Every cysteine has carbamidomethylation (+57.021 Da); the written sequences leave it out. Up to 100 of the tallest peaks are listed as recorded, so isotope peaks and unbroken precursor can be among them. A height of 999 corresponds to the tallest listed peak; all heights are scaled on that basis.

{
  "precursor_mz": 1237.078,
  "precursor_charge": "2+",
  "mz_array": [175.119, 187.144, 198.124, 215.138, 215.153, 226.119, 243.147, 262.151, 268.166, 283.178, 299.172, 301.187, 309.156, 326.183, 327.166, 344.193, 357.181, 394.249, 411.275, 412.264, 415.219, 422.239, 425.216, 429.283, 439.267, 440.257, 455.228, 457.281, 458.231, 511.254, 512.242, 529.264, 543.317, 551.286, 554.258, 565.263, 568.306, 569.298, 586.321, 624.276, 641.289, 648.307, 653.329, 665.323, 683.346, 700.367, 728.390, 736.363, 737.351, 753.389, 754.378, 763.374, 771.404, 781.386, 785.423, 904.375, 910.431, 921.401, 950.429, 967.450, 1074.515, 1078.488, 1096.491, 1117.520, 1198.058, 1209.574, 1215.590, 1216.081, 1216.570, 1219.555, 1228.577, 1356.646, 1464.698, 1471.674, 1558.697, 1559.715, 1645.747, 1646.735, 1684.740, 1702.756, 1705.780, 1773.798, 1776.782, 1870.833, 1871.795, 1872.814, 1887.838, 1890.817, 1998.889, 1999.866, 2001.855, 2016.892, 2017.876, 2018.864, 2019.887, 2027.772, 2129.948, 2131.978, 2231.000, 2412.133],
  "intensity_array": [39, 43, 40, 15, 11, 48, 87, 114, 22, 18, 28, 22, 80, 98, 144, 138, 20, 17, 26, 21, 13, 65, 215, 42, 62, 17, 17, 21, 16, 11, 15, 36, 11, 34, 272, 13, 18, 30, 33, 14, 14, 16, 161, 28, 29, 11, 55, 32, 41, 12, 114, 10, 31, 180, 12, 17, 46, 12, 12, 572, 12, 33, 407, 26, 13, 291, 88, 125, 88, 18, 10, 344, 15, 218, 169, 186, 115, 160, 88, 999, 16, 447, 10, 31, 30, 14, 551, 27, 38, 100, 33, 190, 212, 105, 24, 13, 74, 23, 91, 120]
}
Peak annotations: y1 = 175.119 | y2 = 262.151 | y3 = 425.216 | y4 = 554.258 | y5 = 653.329 | y6 = 781.386 | y7 = 910.431 | y8 = 967.450 | y9 = 1096.491 | y10 = 1209.574 | y11 = 1356.646 | y12 = 1471.674 | y13 = 1558.697 | y14 = 1645.747 | y15 = 1702.756 | y16 = 1773.798 | y17 = 1887.838 | y18 = 2016.892 | y19 = 2129.948 | y20 = 2231.000 | b2 = 243.147 | b3 = 344.193 | b4 = 457.281 | b5 = 586.321 | b6 = 700.367 | b7 = 771.404 | b11 = 1117.520 | y6-H2O = 763.374 | y8-NH3 = 950.429 | y9-H2O = 1078.488 | y15-H2O = 1684.740 | y17-NH3 = 1870.833 | y18-H2O = 1998.889 | y18-NH3 = 1999.866 | b2-NH3 = 226.119 | b3-H2O = 326.183 | b3-NH3 = 327.166 | b4-H2O = 439.267 | b4-NH3 = 440.257 | b5-H2O = 568.306 | b5-NH3 = 569.298 | b6-NH3 = 683.346 | b7-H2O = 753.389 | b7-NH3 = 754.378 | b12-NH3++ = 624.276 | a2 = 215.153 | a4 = 429.283 | parent-NH3++ = 1228.577 | int TI-CO = 187.144 | int TI = 215.138 | int ATIE = 415.219
Proposed peptide: K[Carbamyl]ATIENAGSSDFLEGEQVEYSR, probable
Formula: C104H161N29O41
Bond coverage: 20 of 21
Protein's organism: Enterobacter cloacae
Observed mass: 2472.141 Da
Order taken from the database: K1-A2

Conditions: Organism(s): Enterobacter cloacae. Recorded for this sample: strain: ATCC 23355; material: cell lysate; extract: streptavidin enrichment of click-labelled proteins. Peptides were produced with trypsin as the protease. Instrument used: Q Exactive Plus. Peaks come from MaxQuant's processed lists, in which most multiply charged fragments are given as 1+.